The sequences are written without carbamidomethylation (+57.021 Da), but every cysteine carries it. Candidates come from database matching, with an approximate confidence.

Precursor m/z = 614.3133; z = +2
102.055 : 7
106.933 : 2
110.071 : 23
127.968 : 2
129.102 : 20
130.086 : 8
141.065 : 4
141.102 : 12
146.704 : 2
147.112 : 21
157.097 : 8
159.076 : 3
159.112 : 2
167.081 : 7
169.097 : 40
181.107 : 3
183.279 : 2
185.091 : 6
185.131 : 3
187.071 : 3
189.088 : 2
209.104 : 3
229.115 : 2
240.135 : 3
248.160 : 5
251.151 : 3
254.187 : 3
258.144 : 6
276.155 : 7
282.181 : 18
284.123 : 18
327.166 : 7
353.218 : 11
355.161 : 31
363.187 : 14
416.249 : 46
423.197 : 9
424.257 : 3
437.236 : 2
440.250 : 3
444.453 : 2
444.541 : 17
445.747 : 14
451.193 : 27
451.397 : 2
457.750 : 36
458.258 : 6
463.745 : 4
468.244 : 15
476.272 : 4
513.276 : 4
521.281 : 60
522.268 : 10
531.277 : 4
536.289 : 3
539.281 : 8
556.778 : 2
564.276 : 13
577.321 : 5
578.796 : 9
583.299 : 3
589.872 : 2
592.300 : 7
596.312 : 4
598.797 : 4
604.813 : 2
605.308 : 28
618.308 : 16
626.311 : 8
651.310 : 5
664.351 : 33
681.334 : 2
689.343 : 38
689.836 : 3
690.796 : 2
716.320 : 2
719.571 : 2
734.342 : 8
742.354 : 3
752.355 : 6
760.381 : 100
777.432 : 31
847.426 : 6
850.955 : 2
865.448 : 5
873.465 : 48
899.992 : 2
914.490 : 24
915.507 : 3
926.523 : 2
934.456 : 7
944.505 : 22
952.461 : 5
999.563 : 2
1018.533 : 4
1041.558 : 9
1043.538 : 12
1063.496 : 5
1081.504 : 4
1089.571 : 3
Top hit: ADPAIAASDPATK 99%
Formula: C52H86N14O20
Precursor error: -1.8 ppm
Explained intensity: 57%
Protein match: A-kinase anchor protein 12 (AKAP12, Q02952)
Location: 42-54
Order not shown by the fragments: P10-A11
Peak labels: 147.11 y1, 248.16 y2, 416.25 y4, 531.28 y5, 618.31 y6, 689.34 y7, 760.38 y8, 873.47 y9, 437.24 y9++, 944.51 y10, 1041.56 y11, 521.28 y11++, 578.80 y12++, 187.07 b2, 284.12 b3, 355.16 b4, 468.24 b5, 539.28 b6, 1081.50 b12, 129.10 y1-H2O, 130.09 y1-NH3, 463.75 y10-H2O++, 1063.50 b12-H2O, 159.08 a2, 327.17 a4, 440.25 a5, 605.31 precursor-H2O++, 141.10 int(PA-CO), 169.10 int(PA), 282.18 int(PAI), 353.22 int(PAIA), 424.26 int(PAIAA)

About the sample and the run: Source species: Homo sapiens. Fragmentation was carried out by HCD.